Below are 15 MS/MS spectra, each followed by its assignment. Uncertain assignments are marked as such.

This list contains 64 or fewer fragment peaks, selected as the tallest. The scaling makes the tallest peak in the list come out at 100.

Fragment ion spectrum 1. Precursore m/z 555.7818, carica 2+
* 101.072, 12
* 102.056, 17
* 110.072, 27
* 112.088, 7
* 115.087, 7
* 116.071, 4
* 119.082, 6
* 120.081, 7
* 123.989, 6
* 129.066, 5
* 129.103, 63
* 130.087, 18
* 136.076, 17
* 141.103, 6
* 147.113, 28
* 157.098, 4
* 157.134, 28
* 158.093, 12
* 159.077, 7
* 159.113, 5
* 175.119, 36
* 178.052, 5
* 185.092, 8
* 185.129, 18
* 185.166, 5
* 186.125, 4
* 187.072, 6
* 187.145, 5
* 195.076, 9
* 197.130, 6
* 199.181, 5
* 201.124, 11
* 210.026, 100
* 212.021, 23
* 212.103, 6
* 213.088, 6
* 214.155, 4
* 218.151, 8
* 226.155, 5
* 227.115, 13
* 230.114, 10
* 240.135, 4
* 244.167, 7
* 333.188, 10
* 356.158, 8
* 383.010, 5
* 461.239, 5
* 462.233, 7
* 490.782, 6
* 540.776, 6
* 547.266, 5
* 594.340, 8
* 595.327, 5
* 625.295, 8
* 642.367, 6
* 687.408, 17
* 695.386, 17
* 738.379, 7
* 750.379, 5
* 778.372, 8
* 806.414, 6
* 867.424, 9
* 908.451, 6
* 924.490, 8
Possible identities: {"SRELYESAR": "99%"}
Chemical formula: C46H75N15O17 | Order not shown by the fragments: S1-R2, S7-A8
Peak annotations: imm(E) (102.056) | imm(R-17) (112.088) | imm(Y) (136.076) | y1-17 (158.093) | y1 (175.119) | b2-17 (227.115) | y3 (333.188) | b3-17 (356.158) | y4 (462.233) | parent-17^2+ (547.266) | y5 (625.295) | y6 (738.379) | a6 (750.379) | b6 (778.372) | y7 (867.424)

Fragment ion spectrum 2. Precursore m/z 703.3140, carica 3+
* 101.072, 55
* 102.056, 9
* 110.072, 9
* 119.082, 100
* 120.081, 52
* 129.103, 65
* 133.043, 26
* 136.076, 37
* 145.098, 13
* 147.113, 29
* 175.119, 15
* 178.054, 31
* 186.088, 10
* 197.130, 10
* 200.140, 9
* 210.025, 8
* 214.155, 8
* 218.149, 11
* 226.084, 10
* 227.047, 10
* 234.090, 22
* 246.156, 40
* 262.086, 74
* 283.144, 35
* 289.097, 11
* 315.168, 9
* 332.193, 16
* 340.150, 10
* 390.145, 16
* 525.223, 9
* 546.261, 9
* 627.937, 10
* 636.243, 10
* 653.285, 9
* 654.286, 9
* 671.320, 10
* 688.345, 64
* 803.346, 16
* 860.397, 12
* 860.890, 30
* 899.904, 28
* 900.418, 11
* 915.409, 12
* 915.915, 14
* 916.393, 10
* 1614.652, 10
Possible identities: {"TC(+57.02)QLDANEC(+57.02)EAKPC(+57.02)VNAK": "90%"}
Chemical formula: C83H138N26O32S3 | Order not shown by the fragments: T1-C2, L4-K12, P13-V15
Peak annotations: imm(Q) (101.072) | imm(E) (102.056) | y1-18 (129.103) | imm(C(cam)) (133.043) | y1 (147.113) | y2-18 (200.140) | y2 (218.149) | a2 (234.090) | b2 (262.086) | y3-17 (315.168) | y3 (332.193) | b3 (390.145) | y6-17 (671.320) | y6 (688.345) | y16-17^2+ (915.409) | y16-17^2+ M+1 (915.915)

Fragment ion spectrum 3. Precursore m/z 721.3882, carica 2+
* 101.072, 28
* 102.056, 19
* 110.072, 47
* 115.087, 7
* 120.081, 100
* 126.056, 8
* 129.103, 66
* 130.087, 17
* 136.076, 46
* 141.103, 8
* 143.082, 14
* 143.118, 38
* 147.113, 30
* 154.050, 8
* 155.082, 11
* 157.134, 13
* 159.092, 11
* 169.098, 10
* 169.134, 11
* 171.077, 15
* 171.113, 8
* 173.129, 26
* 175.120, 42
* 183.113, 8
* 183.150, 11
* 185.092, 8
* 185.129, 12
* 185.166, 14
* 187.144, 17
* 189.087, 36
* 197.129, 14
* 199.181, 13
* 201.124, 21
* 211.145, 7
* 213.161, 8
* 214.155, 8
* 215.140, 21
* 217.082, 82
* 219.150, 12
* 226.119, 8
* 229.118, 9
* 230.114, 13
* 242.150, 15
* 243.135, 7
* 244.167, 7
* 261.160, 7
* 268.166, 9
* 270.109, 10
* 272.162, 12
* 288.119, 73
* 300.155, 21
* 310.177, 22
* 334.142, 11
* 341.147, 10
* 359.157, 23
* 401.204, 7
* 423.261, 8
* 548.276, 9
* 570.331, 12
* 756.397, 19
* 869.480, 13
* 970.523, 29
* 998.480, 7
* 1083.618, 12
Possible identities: {"SEAALTLADFIYK": "99%"}
Chemical formula: C67H104N14O21 | Order not shown by the fragments: S1-E2, A8-D9
Peak annotations: imm(E) (102.056) | int AA-28 (115.087) | imm(F) (120.081) | y1-18 (129.103) | y1-17 (130.087) | imm(Y) (136.076) | int AA (143.082) | y1 (147.113) | int AL-28 (157.134) | int AL (185.129) | int LT-28 (187.144) | a2 (189.087) | int LT-18 (197.129) | int LT (215.140) | b2 (217.082) | int FI (261.160) | b3-18 (270.109) | b3 (288.119) | int LAD (300.155) | y2 (310.177) | int ADF (334.142) | b4-18 (341.147) | b4 (359.157) | int TLAD (401.204) | y3 (423.261) | y4 (570.331) | y6 (756.397) | y7 (869.480) | y8 (970.523) | y9 (1083.618)

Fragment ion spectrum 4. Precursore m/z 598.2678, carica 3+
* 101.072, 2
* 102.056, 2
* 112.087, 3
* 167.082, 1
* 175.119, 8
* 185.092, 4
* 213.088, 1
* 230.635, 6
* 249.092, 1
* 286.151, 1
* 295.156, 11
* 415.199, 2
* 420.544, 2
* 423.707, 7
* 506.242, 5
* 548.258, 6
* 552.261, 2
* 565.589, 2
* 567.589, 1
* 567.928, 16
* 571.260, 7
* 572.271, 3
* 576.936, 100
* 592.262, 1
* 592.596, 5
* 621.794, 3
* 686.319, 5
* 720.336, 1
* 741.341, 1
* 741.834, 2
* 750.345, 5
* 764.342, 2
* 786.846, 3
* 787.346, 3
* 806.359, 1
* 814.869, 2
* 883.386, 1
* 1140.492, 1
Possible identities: {"M(+15.99)EQERQEQEERER": "90%"}
Chemical formula: C68H113N25O30S | Order not shown by the fragments: M1-E2, Q3-R5, Q6-E7, Q8-E9, R11-E12
Peak annotations: imm(Q) (101.072) | imm(E) (102.056) | imm(R-17) (112.087) | y1 (175.119) | b2-64 (213.088) | y3^2+ (230.635) | a2 (249.092) | y2-18 (286.151) | y4^2+ (295.156) | y6-17^2+ (415.199) | y6^2+ (423.707) | y11^3+ (506.242) | y8^2+ (552.261) | parent-64^3+ (576.936) | parent-18^3+ (592.262) | parent-17^3+ (592.596) | y9-17^2+ (621.794) | y10-17^2+ (686.319) | y11-17^2+ (750.345) | y12-17^2+ (814.869) | b7-64 (883.386) | b9-64 (1140.492)

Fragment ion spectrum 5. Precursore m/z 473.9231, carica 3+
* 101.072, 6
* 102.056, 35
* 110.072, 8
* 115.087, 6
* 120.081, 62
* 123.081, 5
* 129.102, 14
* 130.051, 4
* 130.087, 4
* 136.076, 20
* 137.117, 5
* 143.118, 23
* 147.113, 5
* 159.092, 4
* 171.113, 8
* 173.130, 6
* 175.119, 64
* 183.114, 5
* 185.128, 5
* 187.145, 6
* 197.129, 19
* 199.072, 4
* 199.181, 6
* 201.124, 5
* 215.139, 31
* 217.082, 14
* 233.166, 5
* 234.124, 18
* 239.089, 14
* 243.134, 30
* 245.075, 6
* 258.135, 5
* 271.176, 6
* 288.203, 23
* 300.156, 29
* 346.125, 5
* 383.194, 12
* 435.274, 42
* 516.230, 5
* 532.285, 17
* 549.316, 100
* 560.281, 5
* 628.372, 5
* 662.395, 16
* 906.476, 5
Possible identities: {"LEGLTDEINFLR": "99%"}
Chemical formula: C63H102N16O21 | Order not shown by the fragments: L1-E2, L4-T5, D6-E7
Peak annotations: imm(E) (102.056) | imm(F) (120.081) | int GL-28 (143.118) | int GL (171.113) | y1 (175.119) | int TD-18 (199.072) | a2 (215.139) | int TD (217.082) | b2 (243.134) | int DE (245.075) | y2-17 (271.176) | y2 (288.203) | b3 (300.156) | int TDE (346.125) | y3 (435.274) | y4-17 (532.285) | y4 (549.316) | y5 (662.395) | y7 (906.476)

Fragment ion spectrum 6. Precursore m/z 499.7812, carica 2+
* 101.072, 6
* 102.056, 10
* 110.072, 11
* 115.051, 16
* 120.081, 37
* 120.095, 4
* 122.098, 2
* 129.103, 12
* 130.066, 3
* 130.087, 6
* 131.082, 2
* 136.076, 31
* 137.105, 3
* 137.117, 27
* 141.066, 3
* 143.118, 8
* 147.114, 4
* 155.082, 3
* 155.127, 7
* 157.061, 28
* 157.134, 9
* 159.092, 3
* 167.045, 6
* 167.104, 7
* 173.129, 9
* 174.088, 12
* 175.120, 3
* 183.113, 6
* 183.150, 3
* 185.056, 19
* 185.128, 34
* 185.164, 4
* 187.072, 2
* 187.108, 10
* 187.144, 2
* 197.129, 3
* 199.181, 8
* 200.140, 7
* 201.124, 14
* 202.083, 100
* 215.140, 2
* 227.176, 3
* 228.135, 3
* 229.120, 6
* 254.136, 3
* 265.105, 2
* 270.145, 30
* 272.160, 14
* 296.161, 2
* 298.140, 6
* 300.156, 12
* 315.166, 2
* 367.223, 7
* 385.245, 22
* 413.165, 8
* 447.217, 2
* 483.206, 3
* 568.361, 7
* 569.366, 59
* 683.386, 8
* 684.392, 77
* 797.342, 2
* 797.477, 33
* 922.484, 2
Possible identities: {"NSLFRHPK": "90%"}
Chemical formula: C45H71N15O11 | Order not shown by the fragments: N1-S2, F4-P7
Peak annotations: imm(H) (110.072) | imm(F) (120.081) | y1-18 (129.103) | y1-17 (130.087) | y1 (147.114) | a2 (174.088) | b2-17 (185.056) | b2 (202.083) | b3-17 (298.140) | b3 (315.166) | y5 (684.392) | y6 (797.477)

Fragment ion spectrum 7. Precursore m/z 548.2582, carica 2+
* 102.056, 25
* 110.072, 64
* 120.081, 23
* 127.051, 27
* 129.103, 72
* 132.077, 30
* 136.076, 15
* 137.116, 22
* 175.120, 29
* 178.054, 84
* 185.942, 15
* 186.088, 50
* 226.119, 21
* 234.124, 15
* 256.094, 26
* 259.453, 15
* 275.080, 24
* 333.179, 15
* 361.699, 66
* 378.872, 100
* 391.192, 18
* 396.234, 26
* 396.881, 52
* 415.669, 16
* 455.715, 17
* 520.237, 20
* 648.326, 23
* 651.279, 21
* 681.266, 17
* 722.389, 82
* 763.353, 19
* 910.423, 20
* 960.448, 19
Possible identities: {"ANFDKESER": "99%"}
Chemical formula: C45H70N14O18 | Order not shown by the fragments: A1-N2, S7-E8
Peak annotations: imm(E) (102.056) | imm(F) (120.081) | y1 (175.120) | b2 (186.088) | y3 (391.192) | y7^2+ (455.715) | y4 (520.237) | y5 (648.326) | y6 (763.353) | y7 (910.423)

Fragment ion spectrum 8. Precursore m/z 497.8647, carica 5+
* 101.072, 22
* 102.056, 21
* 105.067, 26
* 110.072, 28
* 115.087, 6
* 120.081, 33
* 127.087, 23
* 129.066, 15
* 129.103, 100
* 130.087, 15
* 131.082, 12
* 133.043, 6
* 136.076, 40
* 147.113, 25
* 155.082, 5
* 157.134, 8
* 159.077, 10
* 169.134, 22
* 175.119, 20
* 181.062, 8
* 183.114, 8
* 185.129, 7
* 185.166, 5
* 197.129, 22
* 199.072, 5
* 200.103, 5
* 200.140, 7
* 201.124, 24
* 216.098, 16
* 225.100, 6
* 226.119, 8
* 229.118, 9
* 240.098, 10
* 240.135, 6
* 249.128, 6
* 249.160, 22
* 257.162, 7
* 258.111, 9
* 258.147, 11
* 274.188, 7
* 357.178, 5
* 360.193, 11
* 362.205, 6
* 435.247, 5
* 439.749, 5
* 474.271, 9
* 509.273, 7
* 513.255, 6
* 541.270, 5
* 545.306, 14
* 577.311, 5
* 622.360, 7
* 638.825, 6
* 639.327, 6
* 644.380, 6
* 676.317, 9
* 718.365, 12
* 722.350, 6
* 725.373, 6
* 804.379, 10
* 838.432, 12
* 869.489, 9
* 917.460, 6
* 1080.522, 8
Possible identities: {"VEQVKFDATSM(+15.99)HVKPQVAAQQK": "90%"}
Chemical formula: C108H177N31O34S | Order not shown by the fragments: V1-E2, V4-A8, T9-K14, P15-Q16, A19-Q21
Peak annotations: imm(Q) (101.072) | imm(E) (102.056) | imm(H) (110.072) | imm(F) (120.081) | y1-18 (129.103) | y1-17 (130.087) | y1 (147.113) | a2 (201.124) | b2 (229.118) | y2-18 (257.162) | y2-17 (258.147) | b3 (357.178) | y8^2+ (435.247) | y4 (474.271) | y5 (545.306) | y6 (644.380) | y8 (869.489) | b8 (917.460)

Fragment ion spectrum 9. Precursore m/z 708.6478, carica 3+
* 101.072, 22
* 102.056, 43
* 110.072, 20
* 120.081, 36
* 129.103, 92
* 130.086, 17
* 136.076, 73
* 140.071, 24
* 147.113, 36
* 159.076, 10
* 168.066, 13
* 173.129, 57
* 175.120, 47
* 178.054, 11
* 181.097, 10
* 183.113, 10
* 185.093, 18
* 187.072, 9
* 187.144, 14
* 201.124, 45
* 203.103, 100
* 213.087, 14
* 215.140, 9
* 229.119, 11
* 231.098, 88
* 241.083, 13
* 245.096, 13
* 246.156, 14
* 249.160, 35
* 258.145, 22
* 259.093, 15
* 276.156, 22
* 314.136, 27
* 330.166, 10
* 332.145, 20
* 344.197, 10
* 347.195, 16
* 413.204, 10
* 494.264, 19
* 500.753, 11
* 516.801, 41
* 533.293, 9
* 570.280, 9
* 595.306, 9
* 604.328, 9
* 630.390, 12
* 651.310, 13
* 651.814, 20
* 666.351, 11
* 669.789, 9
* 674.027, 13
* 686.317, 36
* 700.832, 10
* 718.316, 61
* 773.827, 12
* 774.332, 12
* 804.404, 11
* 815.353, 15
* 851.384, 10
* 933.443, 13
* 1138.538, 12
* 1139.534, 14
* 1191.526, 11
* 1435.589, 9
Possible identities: {"TETVEEPM(+15.99)EEEEAAKEEK": "99%"}
Chemical formula: C86H138N20O40S | Order not shown by the fragments: T1-E2, V4-E6, E12-A13
Peak annotations: imm(E) (102.056) | y1-18 (129.103) | y1-17 (130.086) | y1 (147.113) | y3^2+ (203.103) | b2-18 (213.087) | b2 (231.098) | y2-18 (258.145) | y2 (276.156) | b3-18 (314.136) | int ETV (330.166) | b3 (332.145) | b4-18 (413.204) | y4 (533.293) | y5 (604.328) | y11^2+ (669.789) | y12-64^2+ (686.317) | y12^2+ (718.316) | y13-18^2+ (773.827) | y13-17^2+ (774.332) | y7 (804.404) | y8 (933.443) | y10 (1191.526)

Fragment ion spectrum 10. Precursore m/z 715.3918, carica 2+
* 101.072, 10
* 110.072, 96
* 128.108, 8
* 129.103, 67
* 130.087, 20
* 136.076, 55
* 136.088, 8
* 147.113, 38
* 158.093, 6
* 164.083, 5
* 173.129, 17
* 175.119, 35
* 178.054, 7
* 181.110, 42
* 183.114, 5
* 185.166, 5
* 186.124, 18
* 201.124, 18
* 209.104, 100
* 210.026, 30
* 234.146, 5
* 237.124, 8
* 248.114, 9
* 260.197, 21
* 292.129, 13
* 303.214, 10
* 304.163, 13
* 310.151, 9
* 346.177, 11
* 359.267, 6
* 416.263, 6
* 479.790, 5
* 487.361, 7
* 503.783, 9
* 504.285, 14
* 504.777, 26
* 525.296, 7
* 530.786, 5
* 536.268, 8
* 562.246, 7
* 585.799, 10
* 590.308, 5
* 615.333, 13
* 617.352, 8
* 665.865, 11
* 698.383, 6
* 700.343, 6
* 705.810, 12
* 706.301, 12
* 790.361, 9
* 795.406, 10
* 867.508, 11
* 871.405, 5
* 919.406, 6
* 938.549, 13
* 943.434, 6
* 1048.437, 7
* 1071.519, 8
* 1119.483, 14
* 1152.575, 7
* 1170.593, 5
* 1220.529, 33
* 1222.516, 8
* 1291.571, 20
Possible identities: {"VTYQAHQDKVIK": "90%"}
Chemical formula: C64H104N18O19 | Order not shown by the fragments: Y3-Q4, Q7-D8
Peak annotations: imm(Q) (101.072) | imm(H) (110.072) | y1-18 (129.103) | y1-17 (130.087) | imm(Y) (136.076) | y1 (147.113) | a2 (173.129) | b2-18 (183.114) | b2 (201.124) | y2 (260.197) | b3-18 (346.177) | y3 (359.267) | y4 (487.361) | y9-17^2+ (525.296) | b9^2+ (536.268) | b10^2+ (585.799) | y10^2+ (615.333) | y11^2+ (665.865) | b6 (700.343) | y7 (867.508) | y8 (938.549) | b8 (943.434) | b9 (1071.519) | b10-18 (1152.575) | b10 (1170.593)

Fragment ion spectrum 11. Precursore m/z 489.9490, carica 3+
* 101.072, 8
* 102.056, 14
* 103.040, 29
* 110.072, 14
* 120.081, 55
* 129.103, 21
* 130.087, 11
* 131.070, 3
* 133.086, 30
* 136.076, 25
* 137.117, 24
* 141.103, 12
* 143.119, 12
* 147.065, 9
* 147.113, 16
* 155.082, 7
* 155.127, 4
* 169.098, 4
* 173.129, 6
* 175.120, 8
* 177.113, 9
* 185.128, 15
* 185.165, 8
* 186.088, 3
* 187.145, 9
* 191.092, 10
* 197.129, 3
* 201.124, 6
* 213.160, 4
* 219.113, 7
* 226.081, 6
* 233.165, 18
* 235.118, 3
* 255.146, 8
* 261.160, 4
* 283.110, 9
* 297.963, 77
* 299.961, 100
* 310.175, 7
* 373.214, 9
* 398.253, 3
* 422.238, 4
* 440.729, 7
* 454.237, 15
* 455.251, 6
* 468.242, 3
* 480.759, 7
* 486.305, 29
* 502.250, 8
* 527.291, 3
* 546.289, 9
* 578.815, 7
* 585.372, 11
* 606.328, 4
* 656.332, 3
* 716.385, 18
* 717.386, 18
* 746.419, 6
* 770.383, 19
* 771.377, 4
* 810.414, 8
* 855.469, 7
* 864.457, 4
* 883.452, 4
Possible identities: {"RLQEENLVITPR": "90%"}
Chemical formula: C63H110N20O20 | Order not shown by the fragments: R1-Q3, T10-P11
Peak annotations: imm(Q) (101.072) | imm(E) (102.056) | y1 (175.120) | y2-17 (255.146) | y3 (373.214) | b3 (398.253) | y4 (486.305) | b4 (527.291) | y5 (585.372) | b5 (656.332) | b6 (770.383) | a7 (855.469) | b7 (883.452)

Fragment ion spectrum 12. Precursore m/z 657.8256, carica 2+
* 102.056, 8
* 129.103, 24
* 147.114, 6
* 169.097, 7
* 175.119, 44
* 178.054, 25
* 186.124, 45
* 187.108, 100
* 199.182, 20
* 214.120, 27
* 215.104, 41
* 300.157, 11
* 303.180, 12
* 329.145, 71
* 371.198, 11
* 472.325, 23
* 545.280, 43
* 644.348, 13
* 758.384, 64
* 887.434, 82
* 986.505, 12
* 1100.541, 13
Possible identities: {"DVNVENVNQQR": "99%"}
Chemical formula: C52H87N19O21 | Order not shown by the fragments: D1-V2, N8-Q9
Peak annotations: imm(E) (102.056) | y1 (175.119) | int VN-28 (186.124) | a2 (187.108) | int VN (214.120) | b2 (215.104) | y2 (303.180) | b3 (329.145) | y4 (545.280) | y5 (644.348) | y6 (758.384) | y7 (887.434) | y8 (986.505) | y9 (1100.541)

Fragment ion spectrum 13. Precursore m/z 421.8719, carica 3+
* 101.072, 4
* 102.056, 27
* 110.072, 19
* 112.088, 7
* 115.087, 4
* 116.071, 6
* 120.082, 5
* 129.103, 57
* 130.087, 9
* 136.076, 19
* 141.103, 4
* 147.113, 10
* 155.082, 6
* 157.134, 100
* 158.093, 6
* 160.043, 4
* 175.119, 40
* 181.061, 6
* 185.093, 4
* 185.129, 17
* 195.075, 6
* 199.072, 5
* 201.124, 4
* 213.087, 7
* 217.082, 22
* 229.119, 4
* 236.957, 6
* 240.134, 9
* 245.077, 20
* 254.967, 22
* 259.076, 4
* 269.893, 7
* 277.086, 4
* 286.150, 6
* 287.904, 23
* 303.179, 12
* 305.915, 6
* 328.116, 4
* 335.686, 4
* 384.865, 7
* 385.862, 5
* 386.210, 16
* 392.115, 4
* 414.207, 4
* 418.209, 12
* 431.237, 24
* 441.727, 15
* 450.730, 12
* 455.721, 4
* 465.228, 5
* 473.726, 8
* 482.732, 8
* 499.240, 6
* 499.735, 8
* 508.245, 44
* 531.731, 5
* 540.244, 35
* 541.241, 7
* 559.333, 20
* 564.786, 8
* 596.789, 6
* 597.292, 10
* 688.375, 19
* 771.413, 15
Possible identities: {"ALDEM(+15.99)EKQQR": "99%"}
Chemical formula: C50H86N16O20S | Order not shown by the fragments: none
Peak annotations: imm(Q) (101.072) | imm(E) (102.056) | imm(R-17) (112.088) | a2 (157.134) | y1-17 (158.093) | y1 (175.119) | b2 (185.129) | y2-17 (286.150) | y2 (303.179) | y5-18^2+ (335.686) | y6-64^2+ (386.210) | int DEM(+15.99) (392.115) | y3-17 (414.207) | y6^2+ (418.209) | y3 (431.237) | y7-64^2+ (450.730) | y7-18^2+ (473.726) | y7^2+ (482.732) | y8-64^2+ (508.245) | y8-17^2+ (531.731) | y8^2+ (540.244) | y4 (559.333) | y9-64^2+ (564.786) | y9^2+ (596.789) | y5 (688.375) | y6-64 (771.413)

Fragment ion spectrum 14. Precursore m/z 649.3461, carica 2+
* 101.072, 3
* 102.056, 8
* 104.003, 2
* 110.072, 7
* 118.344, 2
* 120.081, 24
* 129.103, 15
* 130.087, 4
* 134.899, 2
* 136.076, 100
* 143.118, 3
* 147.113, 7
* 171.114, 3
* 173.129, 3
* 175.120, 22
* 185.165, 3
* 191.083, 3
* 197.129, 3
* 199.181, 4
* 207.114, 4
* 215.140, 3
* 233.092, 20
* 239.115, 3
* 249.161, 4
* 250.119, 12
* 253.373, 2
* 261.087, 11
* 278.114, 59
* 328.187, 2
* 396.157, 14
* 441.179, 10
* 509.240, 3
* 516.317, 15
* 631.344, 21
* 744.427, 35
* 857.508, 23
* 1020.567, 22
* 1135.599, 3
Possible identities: {"YNYLLDVLER": "99%"}
Chemical formula: C60H92N14O18 | Order not shown by the fragments: Y1-N2, V7-E9
Peak annotations: imm(E) (102.056) | imm(Y) (136.076) | y1 (175.120) | a2 (250.119) | b2-17 (261.087) | b2 (278.114) | int LDV (328.187) | b3 (441.179) | y4 (516.317) | y5 (631.344) | y6 (744.427) | y7 (857.508) | y8 (1020.567)

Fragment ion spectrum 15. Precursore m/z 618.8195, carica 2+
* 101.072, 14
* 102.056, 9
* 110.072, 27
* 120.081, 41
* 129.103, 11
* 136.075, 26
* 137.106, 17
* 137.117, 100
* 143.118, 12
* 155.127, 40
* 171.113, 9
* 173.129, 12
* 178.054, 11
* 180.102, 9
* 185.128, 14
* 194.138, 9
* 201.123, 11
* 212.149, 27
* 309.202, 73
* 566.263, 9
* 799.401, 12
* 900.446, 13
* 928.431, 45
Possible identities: not identified

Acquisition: Sample details: organism: Homo sapiens; hepatitis C virus; strain: Huh7.5; material: cell lysate streptavidin pull-down; extract: biotinylated proteins, streptavidin enrichment, in-gel trypsin digest. Digestion protease: trypsin. Data were collected with HCD fragmentation on Q Exactive.